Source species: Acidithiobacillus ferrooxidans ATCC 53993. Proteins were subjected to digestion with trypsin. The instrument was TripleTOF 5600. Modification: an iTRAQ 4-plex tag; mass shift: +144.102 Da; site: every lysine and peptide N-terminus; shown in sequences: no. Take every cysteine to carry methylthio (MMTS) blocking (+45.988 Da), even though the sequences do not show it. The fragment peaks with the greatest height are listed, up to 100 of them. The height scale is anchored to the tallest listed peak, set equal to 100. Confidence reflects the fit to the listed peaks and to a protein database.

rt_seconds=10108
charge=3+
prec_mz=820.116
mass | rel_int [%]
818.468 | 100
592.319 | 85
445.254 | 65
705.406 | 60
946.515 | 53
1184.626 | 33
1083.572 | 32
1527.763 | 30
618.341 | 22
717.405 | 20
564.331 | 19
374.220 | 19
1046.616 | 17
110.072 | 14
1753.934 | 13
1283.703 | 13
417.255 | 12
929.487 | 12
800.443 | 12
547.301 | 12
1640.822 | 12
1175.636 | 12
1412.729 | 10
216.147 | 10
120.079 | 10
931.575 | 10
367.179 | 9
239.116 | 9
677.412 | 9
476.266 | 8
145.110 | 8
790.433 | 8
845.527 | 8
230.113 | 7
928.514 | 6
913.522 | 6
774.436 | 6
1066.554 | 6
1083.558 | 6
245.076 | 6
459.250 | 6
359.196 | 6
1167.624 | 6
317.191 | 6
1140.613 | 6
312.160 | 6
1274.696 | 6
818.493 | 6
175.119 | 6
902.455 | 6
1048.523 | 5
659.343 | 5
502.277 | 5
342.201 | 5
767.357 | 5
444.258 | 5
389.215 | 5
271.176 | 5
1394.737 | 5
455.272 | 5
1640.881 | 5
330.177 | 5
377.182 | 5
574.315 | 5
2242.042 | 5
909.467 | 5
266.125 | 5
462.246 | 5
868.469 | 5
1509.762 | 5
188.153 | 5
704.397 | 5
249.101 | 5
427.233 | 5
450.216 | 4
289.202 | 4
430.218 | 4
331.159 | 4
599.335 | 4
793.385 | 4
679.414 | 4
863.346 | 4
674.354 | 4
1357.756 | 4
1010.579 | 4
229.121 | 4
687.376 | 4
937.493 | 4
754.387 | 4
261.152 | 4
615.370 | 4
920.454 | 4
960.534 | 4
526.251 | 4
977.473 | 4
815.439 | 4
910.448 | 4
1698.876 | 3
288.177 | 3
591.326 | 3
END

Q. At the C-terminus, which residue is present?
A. Arginine, symbol R.

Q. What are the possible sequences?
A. ATGAFILIDEVTHQTVAAGMIR, confident, 99%

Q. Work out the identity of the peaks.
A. 175.119 -> y1, 476.266 -> y4, 547.301 -> y5, 618.341 -> y6, 717.405 -> y7, 818.468 -> y8, 946.515 -> y9, 1083.572 -> y10, 1184.626 -> y11, 1283.703 -> y12, 1412.729 -> y13, 1527.763 -> y14, 1640.822 -> y15, 1753.934 -> y16, 216.147 -> b1, 317.191 -> b2, 374.220 -> b3, 445.254 -> b4, 592.319 -> b5, 705.406 -> b6, 818.493 -> b7, 931.575 -> b8, 1046.616 -> b9, 1175.636 -> b10, 1274.696 -> b11, 1640.881 -> b14, 271.176 -> y2-NH3, 800.443 -> y8-H2O, 928.514 -> y9-H2O, 929.487 -> y9-NH3, 1066.554 -> y10-NH3, 1394.737 -> y13-H2O, 1509.762 -> y14-H2O, 868.469 -> y16-H2O++, 574.315 -> b5-H2O, 1357.756 -> b12-H2O, 188.153 -> a1, 289.202 -> a2, 417.255 -> a4, 564.331 -> a5, 677.412 -> a6, 230.113 -> QT internal, 239.116 -> TH internal, 245.076 -> DE internal, 266.125 -> HQ internal, 342.201 -> LID internal, 377.182 -> TGAF internal, 110.072 -> imm. H, 120.079 -> imm. F, 145.110 -> whole tag